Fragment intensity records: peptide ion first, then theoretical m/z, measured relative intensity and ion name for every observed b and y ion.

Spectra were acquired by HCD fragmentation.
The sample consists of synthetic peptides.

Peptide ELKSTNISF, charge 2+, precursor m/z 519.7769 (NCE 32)
166.086 100 y1
243.134 3 b2
253.118 96 y2
337.179 2 b6++
366.202 1 y3
371.229 3 b3
437.237 1 b8++
458.261 5 b4
559.309 2 b5
673.352 53 b6
786.436 22 b7
796.420 9 y7
873.468 8 b8

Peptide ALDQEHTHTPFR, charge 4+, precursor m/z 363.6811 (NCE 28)
175.119 67 y1
185.128 12 b2
210.124 26 y3++
260.648 11 y4++
322.187 12 y2
329.177 10 y5++
419.240 100 y3
423.199 13 y10+++
448.230 17 y7++
512.752 13 y8++
520.288 38 y4
576.781 10 y9++
634.294 50 y10++
657.347 33 y5
758.394 24 y6

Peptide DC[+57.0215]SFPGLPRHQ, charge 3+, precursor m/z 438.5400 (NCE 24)
147.076 4 y1
269.148 6 y4++
276.065 17 b2
354.201 2 y6++
363.097 2 b3
402.727 100 y7++
476.262 19 y8++
510.165 1 b4
519.778 37 y9++
537.289 19 y4
599.793 1 y10++
664.240 3 b6
707.395 3 y6
804.448 8 y7

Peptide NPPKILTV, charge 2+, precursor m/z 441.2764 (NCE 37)
118.086 90 y1
212.103 18 b2
219.134 100 y2
309.156 8 b3
332.218 5 y3
335.729 5 y6++
384.255 11 y7++
437.251 4 b4
445.302 2 y4
550.335 9 b5
573.397 10 y5
663.419 9 b6
670.450 37 y6
764.466 2 b7
767.503 7 y7